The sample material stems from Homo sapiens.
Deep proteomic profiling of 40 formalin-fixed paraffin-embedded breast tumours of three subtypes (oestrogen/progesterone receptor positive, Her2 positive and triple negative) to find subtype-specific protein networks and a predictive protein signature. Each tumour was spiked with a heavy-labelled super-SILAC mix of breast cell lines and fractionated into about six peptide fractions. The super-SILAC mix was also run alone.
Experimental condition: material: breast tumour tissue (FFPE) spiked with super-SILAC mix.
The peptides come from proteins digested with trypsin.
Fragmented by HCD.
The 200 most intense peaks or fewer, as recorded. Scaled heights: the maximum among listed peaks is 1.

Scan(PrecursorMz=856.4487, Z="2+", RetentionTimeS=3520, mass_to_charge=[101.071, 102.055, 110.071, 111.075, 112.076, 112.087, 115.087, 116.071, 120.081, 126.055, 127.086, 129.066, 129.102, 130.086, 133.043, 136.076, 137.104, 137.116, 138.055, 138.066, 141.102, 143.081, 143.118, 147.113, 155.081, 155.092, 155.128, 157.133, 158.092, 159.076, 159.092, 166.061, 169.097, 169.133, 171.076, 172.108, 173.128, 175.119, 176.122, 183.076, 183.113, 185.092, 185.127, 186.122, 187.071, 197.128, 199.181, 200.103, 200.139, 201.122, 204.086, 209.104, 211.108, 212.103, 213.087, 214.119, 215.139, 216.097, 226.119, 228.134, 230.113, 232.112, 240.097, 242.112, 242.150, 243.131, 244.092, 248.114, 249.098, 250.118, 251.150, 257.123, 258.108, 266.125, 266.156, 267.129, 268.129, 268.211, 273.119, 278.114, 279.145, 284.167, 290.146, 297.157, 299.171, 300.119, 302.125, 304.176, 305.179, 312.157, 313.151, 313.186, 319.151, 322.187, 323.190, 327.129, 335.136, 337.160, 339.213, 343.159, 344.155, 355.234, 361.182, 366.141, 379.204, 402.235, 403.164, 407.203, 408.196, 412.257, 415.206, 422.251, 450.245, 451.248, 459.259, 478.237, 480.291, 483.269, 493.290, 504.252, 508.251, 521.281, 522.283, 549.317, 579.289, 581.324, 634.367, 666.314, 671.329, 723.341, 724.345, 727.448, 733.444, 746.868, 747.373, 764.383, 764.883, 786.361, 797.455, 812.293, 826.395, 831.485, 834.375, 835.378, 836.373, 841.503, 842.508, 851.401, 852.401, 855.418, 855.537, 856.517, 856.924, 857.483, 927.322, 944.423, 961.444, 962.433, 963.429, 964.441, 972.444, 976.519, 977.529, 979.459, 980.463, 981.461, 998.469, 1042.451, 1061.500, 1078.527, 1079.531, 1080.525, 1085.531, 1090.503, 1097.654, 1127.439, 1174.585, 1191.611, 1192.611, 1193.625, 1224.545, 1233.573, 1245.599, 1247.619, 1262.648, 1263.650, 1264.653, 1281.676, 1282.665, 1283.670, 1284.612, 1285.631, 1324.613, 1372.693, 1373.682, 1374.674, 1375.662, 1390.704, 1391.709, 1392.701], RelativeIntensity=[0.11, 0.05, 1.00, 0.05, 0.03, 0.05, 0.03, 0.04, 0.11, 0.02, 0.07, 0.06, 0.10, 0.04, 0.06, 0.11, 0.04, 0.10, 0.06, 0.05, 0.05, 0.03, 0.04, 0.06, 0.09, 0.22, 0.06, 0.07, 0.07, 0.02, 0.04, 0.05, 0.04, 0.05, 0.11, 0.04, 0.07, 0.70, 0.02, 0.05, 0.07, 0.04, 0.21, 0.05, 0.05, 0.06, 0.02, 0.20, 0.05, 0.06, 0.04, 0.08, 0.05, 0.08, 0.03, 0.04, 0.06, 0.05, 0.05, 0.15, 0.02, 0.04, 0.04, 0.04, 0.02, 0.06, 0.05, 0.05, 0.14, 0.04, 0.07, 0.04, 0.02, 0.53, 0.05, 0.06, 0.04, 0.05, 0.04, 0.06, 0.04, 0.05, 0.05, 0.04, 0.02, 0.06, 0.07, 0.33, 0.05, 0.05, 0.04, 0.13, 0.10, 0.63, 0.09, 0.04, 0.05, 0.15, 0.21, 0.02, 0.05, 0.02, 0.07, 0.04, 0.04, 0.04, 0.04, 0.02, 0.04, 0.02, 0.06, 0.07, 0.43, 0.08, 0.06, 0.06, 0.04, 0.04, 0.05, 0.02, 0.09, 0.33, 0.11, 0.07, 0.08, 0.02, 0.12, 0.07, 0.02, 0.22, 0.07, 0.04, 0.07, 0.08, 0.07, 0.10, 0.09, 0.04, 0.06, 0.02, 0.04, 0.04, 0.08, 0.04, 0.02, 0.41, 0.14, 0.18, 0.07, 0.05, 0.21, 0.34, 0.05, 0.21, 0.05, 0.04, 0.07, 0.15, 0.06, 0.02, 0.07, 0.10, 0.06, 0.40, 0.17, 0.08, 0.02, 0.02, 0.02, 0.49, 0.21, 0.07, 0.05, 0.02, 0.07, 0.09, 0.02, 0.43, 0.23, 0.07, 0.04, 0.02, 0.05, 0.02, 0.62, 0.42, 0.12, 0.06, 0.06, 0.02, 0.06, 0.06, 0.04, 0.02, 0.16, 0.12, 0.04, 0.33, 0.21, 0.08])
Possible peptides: {"AIHQALVQQGSAFADR": "high"}
Mods: none | Chemical formula: C74H118N24O23 | Calculated monoisotopic mass: 1710.8802 Da | Mass error: +1.6 ppm | Explained intensity: 61% | Bonds covered: 14 of 15 | Observed mass: 1710.883 Da
Annotated peaks: [(101.071, "imm Q"), (110.071, "imm H"), (111.075, "imm H M+1"), (112.087, "imm R-NH3"), (120.081, "imm F"), (157.133, "a2"), (158.092, "y1-NH3"), (159.076, "internal SA"), (172.108, "internal QA-CO"), (175.119, "y1"), (176.122, "y1 M+1"), (185.127, "b2"), (187.071, "internal AD"), (200.103, "internal QA"), (200.139, "internal VQ-CO"), (216.097, "internal GSA"), (228.134, "internal VQ"), (251.150, "internal IH"), (257.123, "internal QQ"), (266.125, "internal HQ"), (267.129, "internal HQ M+1"), (273.119, "y2-NH3"), (290.146, "y2"), (304.176, "b3-H2O"), (305.179, "b3-H2O M+1"), (313.186, "internal QAL"), (322.187, "b3"), (323.190, "b3 M+1"), (337.160, "internal HQA"), (344.155, "y3-NH3"), (361.182, "y3"), (412.257, "internal QALV"), (422.251, "a4"), (450.245, "b4"), (451.248, "b4 M+1"), (493.290, "a5"), (504.252, "b5-NH3"), (508.251, "y4"), (521.281, "b5"), (522.283, "b5 M+1"), (579.289, "y5"), (634.367, "b6"), (666.314, "y6"), (723.341, "y7"), (724.345, "y7 M+1"), (764.383, "y14^2"), (764.883, "y14^2 M+1"), (834.375, "y8-NH3"), (835.378, "y8-NH3 M+1"), (851.401, "y8"), (852.401, "y8 M+1"), (961.444, "y9-H2O"), (962.433, "y9-NH3"), (963.429, "y9-NH3 M+1"), (964.441, "y9-NH3 M+2"), (979.459, "y9"), (980.463, "y9 M+1"), (981.461, "y9 M+2"), (1061.500, "y10-NH3"), (1078.527, "y10"), (1079.531, "y10 M+1"), (1080.525, "y10 M+2"), (1174.585, "y11-NH3"), (1191.611, "y11"), (1192.611, "y11 M+1"), (1262.648, "y12"), (1263.650, "y12 M+1"), (1264.653, "y12 M+2"), (1372.693, "y13-H2O"), (1373.682, "y13-NH3"), (1374.674, "y13-NH3 M+1"), (1390.704, "y13"), (1391.709, "y13 M+1"), (1392.701, "y13 M+2")]